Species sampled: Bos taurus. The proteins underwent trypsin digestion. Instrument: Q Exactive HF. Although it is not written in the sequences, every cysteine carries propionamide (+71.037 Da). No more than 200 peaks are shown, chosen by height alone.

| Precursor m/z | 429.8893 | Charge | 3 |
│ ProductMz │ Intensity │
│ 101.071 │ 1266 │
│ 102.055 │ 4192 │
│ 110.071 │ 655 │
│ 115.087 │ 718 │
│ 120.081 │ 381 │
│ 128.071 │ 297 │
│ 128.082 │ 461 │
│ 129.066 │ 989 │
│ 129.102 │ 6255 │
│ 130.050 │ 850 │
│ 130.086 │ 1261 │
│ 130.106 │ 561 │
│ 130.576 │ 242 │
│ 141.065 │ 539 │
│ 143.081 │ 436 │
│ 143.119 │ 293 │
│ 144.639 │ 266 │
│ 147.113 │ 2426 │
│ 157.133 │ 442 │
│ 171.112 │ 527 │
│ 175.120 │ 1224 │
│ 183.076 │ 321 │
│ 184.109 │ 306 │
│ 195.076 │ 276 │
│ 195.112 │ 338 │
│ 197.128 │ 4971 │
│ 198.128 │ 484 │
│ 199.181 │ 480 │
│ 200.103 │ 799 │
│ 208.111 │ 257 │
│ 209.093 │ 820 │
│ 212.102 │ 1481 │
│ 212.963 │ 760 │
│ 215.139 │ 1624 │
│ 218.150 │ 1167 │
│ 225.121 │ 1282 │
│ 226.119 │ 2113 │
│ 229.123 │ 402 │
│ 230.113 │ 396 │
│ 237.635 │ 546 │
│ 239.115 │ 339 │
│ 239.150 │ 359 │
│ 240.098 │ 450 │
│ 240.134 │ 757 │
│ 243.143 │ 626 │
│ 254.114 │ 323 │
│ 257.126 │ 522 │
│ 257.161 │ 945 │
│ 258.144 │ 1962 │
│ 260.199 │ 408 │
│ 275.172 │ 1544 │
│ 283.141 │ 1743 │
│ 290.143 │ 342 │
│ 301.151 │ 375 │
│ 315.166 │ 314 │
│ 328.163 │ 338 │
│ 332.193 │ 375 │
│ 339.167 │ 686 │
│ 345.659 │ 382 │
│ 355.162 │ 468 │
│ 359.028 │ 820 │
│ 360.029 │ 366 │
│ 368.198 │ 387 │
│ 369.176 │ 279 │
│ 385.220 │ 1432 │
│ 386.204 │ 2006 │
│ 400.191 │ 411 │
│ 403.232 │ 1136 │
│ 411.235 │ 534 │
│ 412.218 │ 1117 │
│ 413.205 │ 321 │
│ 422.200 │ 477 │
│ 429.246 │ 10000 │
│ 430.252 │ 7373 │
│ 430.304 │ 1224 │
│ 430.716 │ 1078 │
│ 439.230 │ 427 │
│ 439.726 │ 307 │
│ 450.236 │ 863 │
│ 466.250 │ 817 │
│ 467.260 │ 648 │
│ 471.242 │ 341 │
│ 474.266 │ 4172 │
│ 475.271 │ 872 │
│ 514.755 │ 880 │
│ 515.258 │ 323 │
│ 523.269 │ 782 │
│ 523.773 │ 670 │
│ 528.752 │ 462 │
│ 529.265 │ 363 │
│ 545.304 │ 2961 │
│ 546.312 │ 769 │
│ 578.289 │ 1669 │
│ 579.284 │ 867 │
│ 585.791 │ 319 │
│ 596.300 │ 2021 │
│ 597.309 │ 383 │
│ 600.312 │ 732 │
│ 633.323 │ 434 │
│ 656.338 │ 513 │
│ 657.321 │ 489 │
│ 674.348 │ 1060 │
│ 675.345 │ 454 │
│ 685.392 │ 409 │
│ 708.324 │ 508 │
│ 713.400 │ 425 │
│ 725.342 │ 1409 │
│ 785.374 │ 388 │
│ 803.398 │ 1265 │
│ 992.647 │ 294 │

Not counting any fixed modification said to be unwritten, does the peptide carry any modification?
No reportable modification.

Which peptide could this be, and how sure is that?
{"ELNKEEAAQQK": "99%"}

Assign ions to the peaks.
- y1-H2O, 129.10
- a1, 102.06
- y4, 474.27
- y5, 545.30
- y1, 147.11
- b5-H2O, 596.30
- y3-NH3, 386.20
- y2-NH3, 258.14
- a2, 215.14
- y2, 275.17
- y3-H2O, 385.22
- b6-H2O, 725.34
- b2-H2O, 225.12
- Imm-Q, 101.07
- y7, 803.40
- y1-NH3, 130.09
- y3, 403.23
- y6, 674.35
- y2-H2O, 257.16
- y9-NH3++, 514.76
- y4 13C, 475.27
- y8++, 466.25
- AQ internal, 200.10
- y9++, 523.27
- y5 13C, 546.31
- AA-CO internal, 115.09
- b3-H2O, 339.17
- y9++ 13C, 523.77
- b4-H2O, 467.26
- b4++, 243.14
- y1-H2O 13C, 130.11
- y4++, 237.64
- QQ internal, 257.13
- y6-H2O, 656.34
- y6-NH3, 657.32
- AA internal, 143.08
- y4-NH3++, 229.12
- y7-H2O, 785.37
- AQQ internal, 328.16
- y9-NH3++ 13C, 515.26

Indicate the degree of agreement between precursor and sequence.
The calculated m/z comes out at 429.8895, for an error of -0.4 ppm.

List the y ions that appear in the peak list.
y1, y2, y3, y4, y5, y6, y7, y8 and y9.

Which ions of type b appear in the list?
b4.

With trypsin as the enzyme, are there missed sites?
The sequence shows 1: after K4.